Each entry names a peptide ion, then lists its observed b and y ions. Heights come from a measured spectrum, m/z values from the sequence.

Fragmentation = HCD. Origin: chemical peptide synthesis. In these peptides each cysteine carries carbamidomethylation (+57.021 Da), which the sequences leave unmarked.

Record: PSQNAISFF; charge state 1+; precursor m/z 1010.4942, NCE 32
185.092	5	b2
313.155	31	y2
400.187	1	y3
427.194	33	b4
498.231	100	b5
611.315	21	b6
698.351	6	y6
845.415	5	b8

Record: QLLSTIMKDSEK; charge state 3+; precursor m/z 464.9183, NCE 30
147.113	25	y1
242.150	3	b2
303.658	3	y5²⁺
363.187	18	y3
369.179	14	y6²⁺
425.721	15	y7²⁺
476.244	30	y8²⁺
478.214	21	y4
519.760	100	y9²⁺
576.302	40	y10²⁺
606.309	39	y5
623.821	3	b11²⁺
737.350	65	y6
850.434	21	y7
951.482	9	y8
1038.514	12	y9

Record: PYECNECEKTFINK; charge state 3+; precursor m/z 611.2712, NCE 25
147.113	10	y1
261.123	30	b2
261.156	20	y2
622.356	10	y5
721.824	30	y11²⁺
786.345	100	y12²⁺
867.877	70	y13²⁺

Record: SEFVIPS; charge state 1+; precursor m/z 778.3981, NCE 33
203.103	21	y2
217.082	23	b2
316.187	5	y3
364.150	100	b3
463.219	38	b4
576.303	14	b5

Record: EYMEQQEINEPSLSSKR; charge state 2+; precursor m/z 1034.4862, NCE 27
175.119	17	y1
293.113	22	b2
303.214	5	y2
390.246	9	y3
424.154	10	b3
477.278	20	y4
553.196	10	b4
590.362	6	y5
677.394	5	y6
681.255	11	b5
694.362	4	y12²⁺
758.392	13	y13²⁺
774.447	100	y7
809.313	11	b6
822.913	14	y14²⁺
888.433	23	y15²⁺
903.489	29	y8
938.356	16	b7
969.965	9	y16²⁺
1017.532	84	y9
1051.440	10	b8
1130.616	42	y10
1165.483	3	b9
1259.659	48	y11
1294.526	13	b10
1387.718	33	y12
1515.776	13	y13
1644.819	7	y14
1775.859	3	y15

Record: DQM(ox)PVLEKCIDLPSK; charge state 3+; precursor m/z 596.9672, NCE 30
147.113	14	y1
234.145	6	y2
244.093	47	b2
331.198	41	y3
391.128	22	b3
416.715	3	y7²⁺
444.282	33	y4
480.763	7	y8²⁺
545.284	6	y9²⁺
559.309	13	y5
601.826	16	y10²⁺
651.360	11	y11²⁺
672.393	7	y6
699.887	100	y12²⁺
773.404	43	y13²⁺
832.423	18	y7
960.518	9	y8
1089.561	8	y9
1202.645	13	y10

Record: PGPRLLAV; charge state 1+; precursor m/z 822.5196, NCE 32
155.081	18	b2
252.134	10	b3
408.235	100	b4
521.319	33	b5
571.393	7	y5
634.404	30	b6
668.445	31	y6
705.441	66	b7
725.467	19	y7

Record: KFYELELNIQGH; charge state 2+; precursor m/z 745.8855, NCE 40
156.077	100	y1
213.098	69	y2
276.171	10	b2
341.157	19	y3
439.234	5	b3
454.241	9	y4
568.277	10	b4
681.368	8	y6
810.410	7	y7
923.495	5	y8
1037.530	3	b8

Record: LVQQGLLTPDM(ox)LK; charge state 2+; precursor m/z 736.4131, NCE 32
147.113	8	y1
213.160	24	b2
260.197	6	y2
341.218	24	b3
407.232	15	y3
469.277	4	b4
522.259	4	y4
526.298	8	b5
619.312	100	y5
630.337	1	y11²⁺
639.382	5	b6
720.360	55	y6
752.466	2	b7
833.444	38	y7
946.528	10	y8
1003.549	37	y9
1131.608	11	y10
1259.666	4	y11

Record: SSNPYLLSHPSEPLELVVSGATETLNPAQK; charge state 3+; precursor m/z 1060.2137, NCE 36
147.113	8	y1
175.071	2	b2
275.171	14	y2
289.114	2	b3
346.208	9	y3
386.167	2	b4
443.261	100	y4
549.230	4	b5
557.304	25	y5
662.314	8	b6
670.388	9	y6
771.436	11	y7
775.398	3	b7
826.402	12	b15²⁺
862.430	3	b8
900.479	9	y8
999.489	8	b9
1001.526	14	y9
1072.563	3	y10
1089.557	3	b21²⁺
1129.585	16	y11
1216.617	23	y12
1312.617	13	b12
1315.685	13	y13
1414.754	2	y14
1522.754	3	b14
1651.796	7	b15